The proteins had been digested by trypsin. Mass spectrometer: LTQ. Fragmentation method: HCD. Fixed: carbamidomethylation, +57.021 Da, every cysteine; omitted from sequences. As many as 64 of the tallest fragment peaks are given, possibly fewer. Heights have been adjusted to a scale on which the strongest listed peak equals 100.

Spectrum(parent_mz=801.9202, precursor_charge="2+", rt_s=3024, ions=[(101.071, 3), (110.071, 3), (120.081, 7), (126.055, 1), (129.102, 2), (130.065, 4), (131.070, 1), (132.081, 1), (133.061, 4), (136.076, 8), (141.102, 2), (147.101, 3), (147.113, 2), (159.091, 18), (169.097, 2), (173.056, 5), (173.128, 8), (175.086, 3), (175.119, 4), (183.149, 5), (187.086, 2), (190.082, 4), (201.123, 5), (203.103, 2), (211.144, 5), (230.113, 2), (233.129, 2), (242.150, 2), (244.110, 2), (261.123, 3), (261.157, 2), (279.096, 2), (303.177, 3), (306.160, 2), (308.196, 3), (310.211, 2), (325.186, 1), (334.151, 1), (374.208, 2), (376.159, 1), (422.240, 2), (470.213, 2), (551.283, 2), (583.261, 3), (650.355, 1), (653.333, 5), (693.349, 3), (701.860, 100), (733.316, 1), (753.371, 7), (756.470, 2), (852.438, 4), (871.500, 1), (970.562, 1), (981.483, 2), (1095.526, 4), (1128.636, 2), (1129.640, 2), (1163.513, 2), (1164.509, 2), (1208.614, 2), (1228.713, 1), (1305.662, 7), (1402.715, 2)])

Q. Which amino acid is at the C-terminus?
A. Arginine [R].

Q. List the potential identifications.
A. SLPPLNEVGLTCFR
Est. probability: 0.99
Other candidates: none

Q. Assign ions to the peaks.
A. imm F (120.081), a2 (173.128), y1 (175.119), int LP-CO (183.149), b2 (201.123), int LP (211.144), int LPP (308.196), int PLN (325.186), int PPLN (422.240), int PPLNE (551.283), y4 (583.261), int PPLNEV (650.355), y11²⁺ (653.333), y12-NH3²⁺ (693.349), y12²⁺ (701.860), y6 (753.371), y7 (852.438), y8 (981.483), y9 (1095.526), y10 (1208.614), y11 (1305.662), y12 (1402.715)

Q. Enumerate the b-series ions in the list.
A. b2.

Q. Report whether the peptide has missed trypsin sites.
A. Zero missed sites.

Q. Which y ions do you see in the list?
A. y1, y4, y6, y7, y8, y9, y10, y11 and y12.

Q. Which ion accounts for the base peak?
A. The ion observed at m/z 701.860 is y12²⁺. It represents the last 12 residues (PPLNEVGLTCFR), charge 2+.